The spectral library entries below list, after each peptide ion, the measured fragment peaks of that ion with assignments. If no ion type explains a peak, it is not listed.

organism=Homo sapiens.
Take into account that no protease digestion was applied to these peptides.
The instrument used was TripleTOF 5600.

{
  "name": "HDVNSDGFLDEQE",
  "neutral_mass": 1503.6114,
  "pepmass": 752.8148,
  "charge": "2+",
  "masses": [259.088, 466.202, 633.276, 725.293, 844.359, 854.348, 872.350, 985.438, 1100.461, 1229.505],
  "heights": [385, 178, 180, 309, 388, 226, 999, 598, 738, 467],
  "label": ["y2-NH3", "b4", "y5", "b7", "a8", "b8-H2O", "b8", "b9", "b10", "b11"]
}
Probability: 99%

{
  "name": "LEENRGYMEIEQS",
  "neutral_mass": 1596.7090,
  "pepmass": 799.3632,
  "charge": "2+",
  "masses": [215.137, 234.105, 243.132, 862.392, 965.444, 993.439, 1094.489, 1122.477, 1235.565, 1364.615],
  "heights": [248, 180, 221, 146, 116, 227, 121, 999, 361, 186],
  "label": ["a2", "y2", "b2", "b7", "a8", "b8", "y9-H2O", "b9", "b10", "b11"]
}
Probability: 99%

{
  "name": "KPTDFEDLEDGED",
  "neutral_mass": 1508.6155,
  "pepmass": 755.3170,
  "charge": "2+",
  "masses": [102.054, 245.077, 302.096, 314.133, 589.298, 718.336, 815.360, 833.370, 946.447, 1075.492, 1190.518, 1247.540, 1376.571, 1509.624],
  "heights": [677, 999, 703, 462, 375, 391, 344, 950, 715, 836, 769, 572, 394, 276],
  "label": ["E immonium", "y2-H2O", "y3-H2O", "internal PTD", "b5", "b6", "b7-H2O", "b7", "b8", "b9", "b10", "b11", "b12", "precursor"]
}
Probability: 99%